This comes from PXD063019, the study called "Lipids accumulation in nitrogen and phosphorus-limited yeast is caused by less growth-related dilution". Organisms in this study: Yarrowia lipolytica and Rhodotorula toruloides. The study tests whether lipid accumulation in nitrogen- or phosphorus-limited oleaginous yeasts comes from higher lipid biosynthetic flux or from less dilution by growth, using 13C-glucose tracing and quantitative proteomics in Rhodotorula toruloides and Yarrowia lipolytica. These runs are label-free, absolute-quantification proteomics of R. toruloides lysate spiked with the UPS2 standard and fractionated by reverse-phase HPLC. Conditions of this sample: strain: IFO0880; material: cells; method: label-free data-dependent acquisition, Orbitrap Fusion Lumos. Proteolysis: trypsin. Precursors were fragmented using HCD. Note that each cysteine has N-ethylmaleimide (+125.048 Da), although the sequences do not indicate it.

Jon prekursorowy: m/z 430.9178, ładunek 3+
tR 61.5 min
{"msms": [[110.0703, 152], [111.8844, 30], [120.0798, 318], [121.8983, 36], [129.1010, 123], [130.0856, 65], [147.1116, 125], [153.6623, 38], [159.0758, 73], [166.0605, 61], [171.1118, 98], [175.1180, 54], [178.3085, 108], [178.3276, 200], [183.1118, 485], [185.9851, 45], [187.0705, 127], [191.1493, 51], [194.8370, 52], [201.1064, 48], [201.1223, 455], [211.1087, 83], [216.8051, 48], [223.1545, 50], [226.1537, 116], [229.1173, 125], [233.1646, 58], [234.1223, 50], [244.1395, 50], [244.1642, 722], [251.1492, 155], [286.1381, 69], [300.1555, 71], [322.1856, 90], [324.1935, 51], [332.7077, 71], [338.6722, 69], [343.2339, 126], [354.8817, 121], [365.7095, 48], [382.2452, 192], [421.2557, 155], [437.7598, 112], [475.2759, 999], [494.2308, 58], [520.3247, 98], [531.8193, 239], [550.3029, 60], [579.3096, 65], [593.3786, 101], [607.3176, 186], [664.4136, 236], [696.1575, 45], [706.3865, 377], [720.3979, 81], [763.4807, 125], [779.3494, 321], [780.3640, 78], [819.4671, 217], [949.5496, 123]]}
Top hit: EVLGEVAHLVPK
Certainty: 0.99
Not ruled out: none
Modified residues: none | Calculated mass: 1289.7343 Da | Error: -2.1 ppm | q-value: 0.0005
Ions assigned: 110.0703 H immonium; 129.1010 y1-H2O; 130.0856 y1-NH3; 147.1116 y1; 159.0758 int GE-CO; 171.1118 int LG; 187.0705 int GE; 201.1223 a2; 211.1087 b2-H2O; 223.1545 int HL-CO; 226.1537 y2-H2O; 229.1173 b2; 244.1642 y2; 251.1492 int HL; 286.1381 int GEV; 300.1555 int LGE; 322.1856 int AHL; 324.1935 b3-H2O; 332.7077 y6 2+; 343.2339 y3; 354.8817 y10 3+; 382.2452 y7 2+; 421.2557 int VAHL; 437.7598 y8-H2O 2+; 475.2759 y9 2+; 531.8193 y10 2+; 593.3786 y5; 664.4136 y6; 763.4807 y7; 949.5496 y9